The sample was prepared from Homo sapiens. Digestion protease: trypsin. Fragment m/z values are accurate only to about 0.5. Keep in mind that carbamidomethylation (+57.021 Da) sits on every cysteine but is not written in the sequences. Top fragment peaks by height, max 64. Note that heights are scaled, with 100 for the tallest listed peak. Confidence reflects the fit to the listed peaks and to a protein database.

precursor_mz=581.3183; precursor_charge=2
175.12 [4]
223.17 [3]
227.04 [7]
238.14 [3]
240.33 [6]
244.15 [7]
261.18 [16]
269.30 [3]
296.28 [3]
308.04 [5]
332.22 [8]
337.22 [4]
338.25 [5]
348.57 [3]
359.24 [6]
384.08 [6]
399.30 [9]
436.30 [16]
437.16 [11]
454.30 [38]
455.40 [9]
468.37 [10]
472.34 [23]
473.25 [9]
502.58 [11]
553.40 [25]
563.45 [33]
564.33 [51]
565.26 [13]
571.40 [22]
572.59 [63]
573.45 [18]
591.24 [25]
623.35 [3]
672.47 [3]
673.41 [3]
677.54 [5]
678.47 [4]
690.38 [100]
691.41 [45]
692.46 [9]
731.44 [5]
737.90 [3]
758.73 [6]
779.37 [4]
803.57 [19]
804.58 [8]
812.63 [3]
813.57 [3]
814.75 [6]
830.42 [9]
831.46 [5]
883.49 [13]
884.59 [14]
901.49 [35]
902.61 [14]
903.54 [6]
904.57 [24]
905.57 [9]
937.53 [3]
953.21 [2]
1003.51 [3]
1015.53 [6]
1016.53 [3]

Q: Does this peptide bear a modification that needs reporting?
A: None.

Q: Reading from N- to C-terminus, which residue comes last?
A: Lysine, K.

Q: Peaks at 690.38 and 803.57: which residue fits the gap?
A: The peaks are 113.19 apart, matching leucine or isoleucine (L/I) with residue mass 113.08.

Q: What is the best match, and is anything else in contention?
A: RTMTTVLDPK
Chance of being right: 99%

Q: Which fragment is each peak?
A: [(240.33, "b2-18"), (244.15, "y2"), (359.24, "y3"), (454.30, "y4-18"), (455.40, "y4-18 iso1"), (472.34, "y4"), (553.40, "y5-18"), (571.40, "y5"), (572.59, "p-18(2+)"), (591.24, "b5"), (673.41, "b6-17"), (690.38, "b6"), (691.41, "b6 iso1"), (803.57, "b7"), (804.58, "b7 iso1"), (901.49, "b8-17"), (902.61, "b8-17 iso1"), (904.57, "y8"), (905.57, "y8 iso1"), (1015.53, "b9"), (1016.53, "b9 iso1")]

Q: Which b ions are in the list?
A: b5, b6, b7 and b9.

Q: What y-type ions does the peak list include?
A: y2, y3, y4, y5 and y8.